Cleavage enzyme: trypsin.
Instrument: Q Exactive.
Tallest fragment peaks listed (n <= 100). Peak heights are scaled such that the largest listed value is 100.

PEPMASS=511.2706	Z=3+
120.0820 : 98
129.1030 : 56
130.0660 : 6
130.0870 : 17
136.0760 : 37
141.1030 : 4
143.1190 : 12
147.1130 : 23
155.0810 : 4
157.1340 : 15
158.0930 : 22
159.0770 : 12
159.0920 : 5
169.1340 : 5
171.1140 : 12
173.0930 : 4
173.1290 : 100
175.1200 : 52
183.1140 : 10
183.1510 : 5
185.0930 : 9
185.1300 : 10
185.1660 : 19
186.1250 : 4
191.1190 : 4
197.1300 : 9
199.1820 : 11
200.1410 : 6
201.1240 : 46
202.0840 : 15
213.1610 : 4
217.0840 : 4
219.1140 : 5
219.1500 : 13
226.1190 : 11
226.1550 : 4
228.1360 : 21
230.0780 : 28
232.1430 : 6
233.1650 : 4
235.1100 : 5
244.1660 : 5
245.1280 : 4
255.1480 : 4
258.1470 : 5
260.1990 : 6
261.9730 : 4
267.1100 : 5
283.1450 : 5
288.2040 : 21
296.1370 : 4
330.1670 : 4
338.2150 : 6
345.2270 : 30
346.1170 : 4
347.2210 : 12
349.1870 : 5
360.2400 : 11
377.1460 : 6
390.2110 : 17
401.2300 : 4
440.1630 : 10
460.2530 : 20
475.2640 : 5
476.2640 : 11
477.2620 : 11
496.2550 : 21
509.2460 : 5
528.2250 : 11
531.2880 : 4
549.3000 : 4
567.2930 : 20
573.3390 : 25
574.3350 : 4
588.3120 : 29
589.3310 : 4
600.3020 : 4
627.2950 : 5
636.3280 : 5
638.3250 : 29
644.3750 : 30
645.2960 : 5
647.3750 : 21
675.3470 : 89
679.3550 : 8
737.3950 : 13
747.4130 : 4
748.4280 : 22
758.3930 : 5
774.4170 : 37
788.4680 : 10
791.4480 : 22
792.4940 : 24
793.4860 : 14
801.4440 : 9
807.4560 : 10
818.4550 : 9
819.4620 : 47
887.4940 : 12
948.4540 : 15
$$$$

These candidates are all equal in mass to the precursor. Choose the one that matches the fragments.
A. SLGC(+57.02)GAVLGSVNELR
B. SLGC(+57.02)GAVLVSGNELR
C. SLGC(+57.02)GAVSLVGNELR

Answer: B

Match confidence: 99%
Annotated peaks: y1-17 158.09, a2 173.13, y1 175.12, b2-18 183.11, b2 201.12, internal GAV 228.14, b3 258.15, y2 288.20, internal GC(+57.02)GA 346.12, b6-18 528.23, y4 531.29, y11-17(2+) 549.30, y5 588.31, b7-18 627.30, b7 645.30, y6 675.35, b8 758.39, y7 774.42, y8 887.49